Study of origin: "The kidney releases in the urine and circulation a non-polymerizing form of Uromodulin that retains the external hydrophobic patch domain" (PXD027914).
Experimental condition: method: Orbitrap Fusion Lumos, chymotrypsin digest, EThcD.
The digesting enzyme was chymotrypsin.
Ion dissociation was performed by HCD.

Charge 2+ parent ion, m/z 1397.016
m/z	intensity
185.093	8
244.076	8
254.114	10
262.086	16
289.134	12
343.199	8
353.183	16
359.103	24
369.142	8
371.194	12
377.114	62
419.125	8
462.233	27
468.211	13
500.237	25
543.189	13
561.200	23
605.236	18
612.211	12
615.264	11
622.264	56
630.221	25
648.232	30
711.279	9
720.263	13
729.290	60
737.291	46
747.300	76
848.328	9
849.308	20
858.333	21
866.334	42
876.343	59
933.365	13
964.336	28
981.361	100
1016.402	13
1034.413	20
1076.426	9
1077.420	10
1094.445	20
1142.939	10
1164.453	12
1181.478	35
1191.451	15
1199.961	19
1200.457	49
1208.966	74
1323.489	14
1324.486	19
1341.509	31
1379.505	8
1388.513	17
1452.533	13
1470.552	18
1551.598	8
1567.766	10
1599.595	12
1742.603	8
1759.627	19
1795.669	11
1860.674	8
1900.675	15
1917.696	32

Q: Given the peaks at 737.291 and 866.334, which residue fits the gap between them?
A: gap=129.043; residue=glutamate (E); residue mass=129.043

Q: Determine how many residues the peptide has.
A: It has 24 residues.

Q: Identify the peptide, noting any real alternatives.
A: {"C(cam)TDPSSVEGTC(cam)EEC(cam)SIDEDC(cam)KSNN": "high"}

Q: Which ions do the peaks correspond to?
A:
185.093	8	internal PS
244.076	8	b(2)-H2O
254.114	10	?
262.086	16	b(2)
289.134	12	internal C(cam)K
343.199	8	?
353.183	16	?
359.103	24	b(3)-H2O
369.142	8	?
371.194	12	internal PSSV
377.114	62	b(3)
419.125	8	internal C(cam)EE
462.233	27	y(4)
468.211	13	?
500.237	25	internal PSSVE
543.189	13	b(5)-H2O
561.200	23	b(5)
605.236	18	y(5)-NH3
612.211	12	?
615.264	11	?
622.264	56	y(5)
630.221	25	b(6)-H2O
648.232	30	b(6)
711.279	9	?
720.263	13	y(6)-NH3
729.290	60	b(7)-H2O
737.291	46	y(6)
747.300	76	b(7)
848.328	9	y(7)-H2O
849.308	20	y(7)-NH3
858.333	21	b(8)-H2O
866.334	42	y(7)
876.343	59	b(8)
933.365	13	b(9)
964.336	28	y(8)-NH3
981.361	100	y(8)
1016.402	13	b(10)-H2O
1034.413	20	b(10)
1076.426	9	y(9)-H2O
1077.420	10	y(9)-NH3
1094.445	20	y(9)
1142.939	10	?
1164.453	12	y(10)-NH3
1181.478	35	y(10)
1191.451	15	?
1199.961	19	y(21)-H2O++
1200.457	49	y(21)-NH3++
1208.966	74	y(21)++
1323.489	14	b(12)
1324.486	19	y(11)-NH3
1341.509	31	y(11)
1379.505	8	?
1388.513	17	parent-NH3++
1452.533	13	b(13)
1470.552	18	y(12)
1551.598	8	?
1567.766	10	?
1599.595	12	y(13)
1742.603	8	y(14)-NH3
1759.627	19	y(14)
1795.669	11	?
1860.674	8	y(15)
1900.675	15	y(16)-NH3
1917.696	32	y(16)

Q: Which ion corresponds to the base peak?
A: m/z 981.361 is identified as y(8), representing the last 8 residues (DEDCKSNN), charge 1+.

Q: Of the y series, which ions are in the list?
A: y4, y5, y6, y7, y8, y9, y10, y11, y12, y13, y14, y15, y16 and y21.

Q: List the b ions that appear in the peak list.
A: b2, b3, b5, b6, b7, b8, b9, b10, b12 and b13.

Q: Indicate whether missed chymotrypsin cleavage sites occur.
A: It has none.